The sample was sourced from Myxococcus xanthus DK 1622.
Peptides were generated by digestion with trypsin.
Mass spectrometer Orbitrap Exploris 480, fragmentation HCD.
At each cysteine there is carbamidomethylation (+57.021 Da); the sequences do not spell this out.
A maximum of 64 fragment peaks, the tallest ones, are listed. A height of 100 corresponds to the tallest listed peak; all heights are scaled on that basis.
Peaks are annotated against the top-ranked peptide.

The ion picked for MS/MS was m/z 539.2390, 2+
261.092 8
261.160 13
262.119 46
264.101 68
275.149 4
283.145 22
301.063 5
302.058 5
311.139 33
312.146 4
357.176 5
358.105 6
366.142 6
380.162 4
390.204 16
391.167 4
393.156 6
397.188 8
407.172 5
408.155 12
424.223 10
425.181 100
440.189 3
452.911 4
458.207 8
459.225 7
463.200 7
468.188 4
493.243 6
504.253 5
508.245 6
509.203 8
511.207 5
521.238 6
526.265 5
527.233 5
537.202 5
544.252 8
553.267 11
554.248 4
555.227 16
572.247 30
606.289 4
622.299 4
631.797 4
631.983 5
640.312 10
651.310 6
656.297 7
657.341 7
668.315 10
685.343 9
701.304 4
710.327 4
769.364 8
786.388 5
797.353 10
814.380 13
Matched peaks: 264.101 y2; 262.119 b2; 425.181 b3; 572.247 b4; 685.343 b5; 814.380 b6; 407.172 b3-H2O; 408.155 b3-NH3; 554.248 b4-H2O; 555.227 b4-NH3; 668.315 b5-NH3; 797.353 b6-NH3; 397.188 a3; 544.252 a4; 657.341 a5; 786.388 a6; 261.092 internal-EM; 261.160 internal-FL; 283.145 internal-FY-CO; 311.139 internal-FY; 390.204 internal-FLE; 424.223 internal-YFL; 458.207 internal-FYF; 553.267 internal-YFLE
Assignment: NFYFLEMN
Probability correct: 95%
Lower-ranked matches: none in contention
Modifications: none | Elemental formula: C51H68N10O14S | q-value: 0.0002 | Observed mass: 1076.463 Da | Peptide ends: one end was not made by the enzyme